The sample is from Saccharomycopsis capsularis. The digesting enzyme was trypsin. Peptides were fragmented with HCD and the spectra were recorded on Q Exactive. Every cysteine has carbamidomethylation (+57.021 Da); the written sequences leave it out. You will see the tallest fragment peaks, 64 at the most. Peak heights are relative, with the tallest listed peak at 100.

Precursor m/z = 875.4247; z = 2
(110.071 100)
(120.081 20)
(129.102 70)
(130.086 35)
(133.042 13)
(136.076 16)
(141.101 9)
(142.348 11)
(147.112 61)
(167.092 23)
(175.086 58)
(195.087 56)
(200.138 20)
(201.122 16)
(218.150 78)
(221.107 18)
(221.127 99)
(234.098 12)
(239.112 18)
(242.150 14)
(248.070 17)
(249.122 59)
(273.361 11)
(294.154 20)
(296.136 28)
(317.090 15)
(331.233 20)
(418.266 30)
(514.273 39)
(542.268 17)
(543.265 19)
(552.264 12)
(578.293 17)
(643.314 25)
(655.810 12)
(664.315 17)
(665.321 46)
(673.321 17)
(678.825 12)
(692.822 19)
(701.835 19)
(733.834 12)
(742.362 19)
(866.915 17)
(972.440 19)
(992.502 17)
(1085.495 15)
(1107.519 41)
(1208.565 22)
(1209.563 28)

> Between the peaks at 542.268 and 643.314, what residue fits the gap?
The match is threonine (T): gap 101.046, residue mass 101.048.

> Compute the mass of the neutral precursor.
1748.835 Da [(m/z − 1.00728) × 2].

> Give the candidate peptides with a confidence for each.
{"TFVGHTN(+0.98)DVLSCSIAK": 0.99}

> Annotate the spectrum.
| m/z | ion |
|---|---|
| 147.112 | y1 |
| 218.150 | y2 |
| 331.233 | y3 |
| 418.266 | y4 |
| 578.293 | y5 |
| 665.321 | y6 |
| 992.502 | y9 |
| 1107.519 | y10 |
| 1208.565 | y11 |
| 673.321 | y12^2 |
| 701.835 | y13^2 |
| 249.122 | b2 |
| 542.268 | b5 |
| 643.314 | b6 |
| 972.440 | b9 |
| 543.265 | b10^2 |
| 129.102 | y1-18 |
| 130.086 | y1-17 |
| 200.138 | y2-18 |
| 201.122 | y2-17 |
| 664.315 | y12-18^2 |
| 692.822 | y13-18^2 |
| 742.362 | y14-18^2 |
| 221.127 | a2 |
| 514.273 | a5 |
| 866.915 | p-17^2 |
| 167.092 | GH-28 internal |
| 195.087 | GH internal |
| 239.112 | HT internal |
| 248.070 | SC internal |
| 294.154 | VGH internal |
| 296.136 | GHT internal |
| 110.071 | imm H |
| 120.081 | imm F |
| 133.042 | imm C(cam) |
| 1209.563 | y11 M+1 |

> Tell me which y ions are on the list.
y1, y2, y3, y4, y5, y6, y9, y10, y11, y12 and y13.

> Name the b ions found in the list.
b2, b5, b6, b9 and b10.